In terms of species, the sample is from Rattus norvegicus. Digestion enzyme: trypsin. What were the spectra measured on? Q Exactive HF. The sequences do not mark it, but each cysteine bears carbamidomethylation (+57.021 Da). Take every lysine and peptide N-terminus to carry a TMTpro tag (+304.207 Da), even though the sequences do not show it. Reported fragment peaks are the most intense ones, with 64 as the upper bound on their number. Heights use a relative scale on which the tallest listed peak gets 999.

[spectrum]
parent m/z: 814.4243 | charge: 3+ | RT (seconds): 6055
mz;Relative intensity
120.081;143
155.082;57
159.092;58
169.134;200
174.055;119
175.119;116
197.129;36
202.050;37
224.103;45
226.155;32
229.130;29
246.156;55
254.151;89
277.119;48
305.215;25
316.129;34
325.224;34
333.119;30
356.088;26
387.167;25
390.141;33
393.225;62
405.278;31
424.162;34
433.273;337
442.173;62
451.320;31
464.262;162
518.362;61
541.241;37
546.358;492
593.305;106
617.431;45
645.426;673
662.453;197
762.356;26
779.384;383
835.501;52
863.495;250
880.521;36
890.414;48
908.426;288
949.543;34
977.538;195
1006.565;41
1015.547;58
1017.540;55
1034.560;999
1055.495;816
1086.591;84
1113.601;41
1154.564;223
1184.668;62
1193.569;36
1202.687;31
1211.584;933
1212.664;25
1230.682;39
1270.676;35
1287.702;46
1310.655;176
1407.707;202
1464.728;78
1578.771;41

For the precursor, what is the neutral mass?
In daltons, 2440.251, from (m/z − 1.00728) × 3.

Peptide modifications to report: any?
Yes. Reportable: dioxidation on W4.

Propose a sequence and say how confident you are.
{"QIVW(+31.99)NGPVGVFEWEAFAR": "90%"}

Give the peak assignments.
y1+ 175.119, y2+ 246.156, y3+ 393.225, y4+ 464.262, y5+ 593.305, y6+ 779.384, y7+ 908.426, y8+ 1055.495, y9+ 1154.564, y10+ 1211.584, y11+ 1310.655, y12+ 1407.707, y13+ 1464.728, y14+ 1578.771, b1+ 433.273, b2+ 546.358, b3+ 645.426, b4+ 863.495, b5+ 977.538, b6+ 1034.560, b8+ 1230.682, b9+ 1287.702, y2-NH3+ 229.130, y6-NH3+ 762.356, y7-H2O+ 890.414, y10-H2O+ 1193.569, b6-NH3+ 1017.540, b7-H2O+ 1113.601, b8-H2O+ 1212.664, b9-NH3+ 1270.676, a1+ 405.278, a2+ 518.362, a3+ 617.431, a4+ 835.501, a5+ 949.543, a6+ 1006.565, a8+ 1202.687, internal GP 155.082, internal PV-CO 169.134, internal PV 197.129, internal GPV 254.151, internal FE 277.119, internal EW 316.129, internal W(+31.99)N 333.119, internal WEA 387.167, internal W(+31.99)NG 390.141, F immonium 120.081, W immonium 159.092, tag ion 305.215

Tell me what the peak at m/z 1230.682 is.
The ion b8+ accounts for m/z 1230.682: the first 8 residues (QIVWNGPV), charge 1+.